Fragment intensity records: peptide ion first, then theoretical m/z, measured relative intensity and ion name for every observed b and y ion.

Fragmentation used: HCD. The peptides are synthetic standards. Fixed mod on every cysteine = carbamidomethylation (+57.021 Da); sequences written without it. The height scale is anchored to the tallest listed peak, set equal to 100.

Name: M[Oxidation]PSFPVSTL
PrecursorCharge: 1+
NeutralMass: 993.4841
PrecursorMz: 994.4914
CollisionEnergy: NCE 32
# mz,rel. int.,annotation
233.150,4,y(2)
245.095,63,b(2)
320.182,11,y(3)
332.127,17,b(3)
419.250,2,y(4)
479.196,27,b(4)
516.303,100,y(5)
576.249,6,b(5)
663.371,24,y(6)
675.317,10,b(6)
762.349,2,b(7)
847.456,4,y(8)
863.397,1,b(8)
$$$$

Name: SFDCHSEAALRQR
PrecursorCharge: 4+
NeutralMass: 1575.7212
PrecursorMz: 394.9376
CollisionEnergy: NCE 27
# mz,rel. int.,annotation
175.119,4,y(1)
235.108,9,b(2)
303.178,2,y(2)
322.204,2,y(5)^2+
356.528,32,y(9)^3+
357.722,12,y(6)^2+
409.872,44,y(10)^3+
422.243,8,y(7)^2+
448.214,100,y(11)^3+
465.759,65,y(8)^2+
497.237,38,y(12)^3+
534.289,60,y(9)^2+
614.304,14,y(10)^2+
671.818,10,y(11)^2+
$$$$

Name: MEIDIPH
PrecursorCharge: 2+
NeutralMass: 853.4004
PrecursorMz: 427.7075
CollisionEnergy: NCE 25
# mz,rel. int.,annotation
156.077,8,y(1)
253.130,100,y(2)
261.090,69,b(2)
297.666,4,y(5)^2+
366.214,14,y(3)
374.174,3,b(3)
481.241,28,y(4)
489.201,3,b(4)
594.325,68,y(5)
723.367,32,y(6)
$$$$

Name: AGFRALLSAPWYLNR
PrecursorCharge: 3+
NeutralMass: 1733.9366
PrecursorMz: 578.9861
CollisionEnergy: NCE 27
# mz,rel. int.,annotation
175.119,2,y(1)
289.162,3,y(2)
365.224,2,b(7)^2+
402.246,10,y(3)
408.740,4,b(8)^2+
424.724,100,y(6)^2+
444.259,3,b(9)^2+
460.243,5,y(7)^2+
492.785,3,b(10)^2+
565.309,32,y(4)
616.357,6,b(6)
729.441,7,b(7)
751.389,24,y(5)
816.473,14,b(8)
848.441,59,y(6)
887.510,63,b(9)
919.478,3,y(7)
1006.510,4,y(8)
1170.642,2,b(11)
$$$$

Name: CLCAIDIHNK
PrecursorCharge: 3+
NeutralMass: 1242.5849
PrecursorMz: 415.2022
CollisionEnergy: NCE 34
# mz,rel. int.,annotation
131.081,4,y(2)^2+
147.113,68,y(1)
199.611,15,y(3)^2+
256.153,16,y(4)^2+
261.156,67,y(2)
274.122,56,b(2)
398.215,100,y(3)
434.153,82,b(3)
505.190,17,b(4)
511.299,41,y(4)
626.326,71,y(5)
739.410,33,y(6)
810.447,18,y(7)
$$$$

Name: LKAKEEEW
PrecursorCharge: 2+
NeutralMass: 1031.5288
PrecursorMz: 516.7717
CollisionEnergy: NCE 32
# mz,rel. int.,annotation
205.097,49,y(1)
242.186,15,b(2)
313.223,4,b(3)
334.140,6,y(2)
414.727,3,b(7)^2+
460.230,45,y(7)^2+
570.361,3,b(5)
699.404,10,b(6)
720.320,13,y(5)
791.357,100,y(6)
828.446,36,b(7)
919.452,31,y(7)
$$$$

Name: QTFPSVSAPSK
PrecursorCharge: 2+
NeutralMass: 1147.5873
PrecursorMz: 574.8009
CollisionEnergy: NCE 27
# mz,rel. int.,annotation
147.113,9,y(1)
230.114,22,b(2)
234.145,3,y(2)
331.198,27,y(3)
377.182,8,b(3)
386.714,76,y(8)^2+
402.235,8,y(4)
460.248,16,y(9)^2+
489.267,26,y(5)
588.335,11,y(6)
675.367,21,y(7)
772.420,100,y(8)
919.488,44,y(9)
1020.536,7,y(10)
$$$$

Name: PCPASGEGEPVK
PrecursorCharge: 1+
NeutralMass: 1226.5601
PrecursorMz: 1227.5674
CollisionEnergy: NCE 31
# mz,rel. int.,annotation
258.091,29,b(2)
343.234,21,y(3)
426.181,16,b(4)
529.298,28,y(5)
658.341,18,y(6)
699.277,17,b(7)
715.362,30,y(7)
802.394,27,y(8)
885.341,86,b(9)
970.484,100,y(10)
$$$$

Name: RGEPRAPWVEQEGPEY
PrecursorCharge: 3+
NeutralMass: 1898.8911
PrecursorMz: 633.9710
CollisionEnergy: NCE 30
# mz,rel. int.,annotation
182.081,36,y(1)
311.124,1,y(2)
343.172,9,b(3)
408.177,14,y(3)
465.198,6,y(4)
475.751,5,b(8)^2+
525.286,13,b(9)^2+
589.807,20,b(10)^2+
653.836,22,b(11)^2+
718.357,41,b(12)^2+
746.868,100,b(13)^2+
795.395,5,b(14)^2+
859.916,57,b(15)^2+
$$$$

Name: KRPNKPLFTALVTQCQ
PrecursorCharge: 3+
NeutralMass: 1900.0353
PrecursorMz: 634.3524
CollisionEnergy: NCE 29
# mz,rel. int.,annotation
147.076,67,y(1)
285.203,6,b(2)
307.107,80,y(2)
417.769,2,b(7)^2+
435.166,3,y(3)
491.303,3,b(8)^2+
536.213,6,y(4)
541.827,4,b(9)^2+
577.346,22,b(10)^2+
624.394,6,b(5)
633.888,76,b(11)^2+
635.282,1,y(5)
683.422,100,b(12)^2+
733.946,49,b(13)^2+
797.975,65,b(14)^2+
834.531,3,b(7)
877.990,28,b(15)^2+
981.599,4,b(8)
1082.647,2,b(9)
1266.768,2,b(11)
1365.837,1,b(12)
$$$$

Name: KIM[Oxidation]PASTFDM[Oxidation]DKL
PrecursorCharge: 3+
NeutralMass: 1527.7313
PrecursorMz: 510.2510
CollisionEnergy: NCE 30
# mz,rel. int.,annotation
132.102,68,y(1)
195.114,6,b(3)^2+
242.186,6,b(2)
243.641,3,b(4)^2+
260.197,11,y(2)
279.159,18,b(5)^2+
319.147,8,y(5)^2+
322.675,9,b(6)^2+
375.224,18,y(3)
389.222,93,b(3)
392.681,31,y(6)^2+
443.205,10,y(7)^2+
486.274,32,b(4)
522.259,26,y(4)
557.312,45,b(5)
570.766,5,y(10)^2+
637.286,100,y(5)
644.344,24,b(6)
745.391,40,b(7)
784.355,55,y(6)
885.402,10,y(7)
892.460,5,b(8)
972.434,14,y(8)
$$$$

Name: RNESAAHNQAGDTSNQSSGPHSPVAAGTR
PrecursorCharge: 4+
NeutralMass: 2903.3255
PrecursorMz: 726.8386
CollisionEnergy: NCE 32
# mz,rel. int.,annotation
175.119,8,y(1)
276.167,2,y(2)
333.188,5,y(3)
383.683,46,b(7)^2+
400.194,4,b(3)
404.225,8,y(4)
440.705,83,b(8)^2+
448.241,4,y(9)^2+
475.262,10,y(5)
487.226,2,b(4)
496.767,8,y(10)^2+
504.734,100,b(9)^2+
518.561,3,b(15)^3+
525.278,8,y(11)^2+
540.253,57,b(10)^2+
558.263,9,b(5)
568.763,16,b(11)^2+
612.310,11,y(13)^2+
626.277,26,b(12)^2+
629.300,61,b(6)
671.383,67,y(7)
676.339,5,y(14)^2+
676.801,9,b(13)^2+
716.313,25,b(21)^3+
720.317,4,b(14)^2+
733.361,8,y(15)^2+
745.324,19,b(22)^3+
758.416,37,y(8)
759.352,16,y(23)^3+
766.359,41,b(7)
776.877,15,y(16)^2+
810.697,6,b(24)^3+
827.401,29,y(17)^2+
834.376,4,b(25)^3+
835.720,4,y(26)^3+
841.367,5,b(16)^2+
880.402,9,b(8)
884.914,15,y(18)^2+
895.474,9,y(9)
913.425,73,y(19)^2+
928.399,3,b(18)^2+
948.943,63,y(20)^2+
956.910,7,b(19)^2+
992.527,11,y(10)
1008.461,3,b(9)
1012.973,12,y(21)^2+
1049.549,10,y(11)
1069.994,13,y(22)^2+
1136.581,7,y(12)
1223.613,8,y(13)
$$$$

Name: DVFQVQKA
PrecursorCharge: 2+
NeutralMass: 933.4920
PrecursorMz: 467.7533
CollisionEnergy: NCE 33
# mz,rel. int.,annotation
215.103,79,b(2)
218.150,100,y(2)
346.208,37,y(3)
360.706,12,y(6)^2+
410.240,10,y(7)^2+
445.277,79,y(4)
490.230,13,b(4)
573.336,42,y(5)
589.298,3,b(5)
720.404,100,y(6)
$$$$

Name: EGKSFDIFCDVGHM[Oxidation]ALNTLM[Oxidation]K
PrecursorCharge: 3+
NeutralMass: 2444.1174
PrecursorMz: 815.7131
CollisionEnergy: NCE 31
# mz,rel. int.,annotation
147.113,65,y(1)
294.148,100,y(2)
315.166,27,b(3)
402.198,42,b(4)
407.232,23,y(3)
477.243,8,y(8)^2+
508.280,19,y(4)
574.284,23,y(10)^2+
622.323,19,y(5)
664.294,23,b(6)
735.407,12,y(6)
746.830,15,b(13)^2+
777.378,19,b(7)
806.444,46,y(7)
834.881,15,y(14)^2+
855.866,12,b(15)^2+
924.446,15,b(8)
953.479,31,y(8)
969.430,12,b(17)^2+
1022.470,12,y(17)^2+
1065.986,12,y(18)^2+
1199.504,19,b(10)
$$$$